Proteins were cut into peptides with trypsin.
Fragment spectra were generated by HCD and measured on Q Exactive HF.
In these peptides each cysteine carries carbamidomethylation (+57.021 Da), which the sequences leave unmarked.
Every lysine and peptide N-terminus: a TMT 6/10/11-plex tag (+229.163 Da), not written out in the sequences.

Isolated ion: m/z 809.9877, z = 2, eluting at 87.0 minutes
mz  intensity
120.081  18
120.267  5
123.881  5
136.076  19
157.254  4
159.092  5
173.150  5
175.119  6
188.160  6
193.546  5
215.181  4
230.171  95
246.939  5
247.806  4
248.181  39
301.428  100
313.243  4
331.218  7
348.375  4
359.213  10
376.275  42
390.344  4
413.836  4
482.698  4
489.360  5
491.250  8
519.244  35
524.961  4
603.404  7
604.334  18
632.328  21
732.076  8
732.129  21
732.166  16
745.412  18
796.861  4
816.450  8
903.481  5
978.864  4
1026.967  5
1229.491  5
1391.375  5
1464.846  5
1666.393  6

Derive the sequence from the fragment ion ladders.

The precursor sits at m/z 809.9877 with charge 2+, so the neutral mass is 1617.961 Da.

y series, reading in from the C-terminus, initial value water plus a proton (19.018):
y1 376.275: +357.257 = K(+229.16)
y2 489.360: +113.085 = L/I
y3 603.404: +114.044 = N
Delta (MH+ - last y): 1015.56 = a stretch of undetermined residues

b-ion ladder, read starting at the N-terminus, from a single proton (1.007):
b1 359.213: +358.206 = E with the terminal +229.16
b2 519.244: +160.031 = C(+57.02)
b3 632.328: +113.084 = L/I
b4 745.412: +113.084 = L/I
b5 816.450: +71.038 = A
b6 903.481: +87.031 = S

The complement of y 603.404 lies 113.09 from b 903.481: L/I

Match = ECILASLNIK, mass (calc.) = 1617.953 Da. The ladders do not distinguish L from I.

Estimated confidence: almost certain
Peak labels:
tag ion: 230.17
a1: 331.22
b1: 359.21
y1: 376.28
y2: 489.36
a2: 491.25
b2: 519.24
y3: 603.40
a3: 604.33
b3: 632.33
b4: 745.41
b5: 816.45
b6: 903.48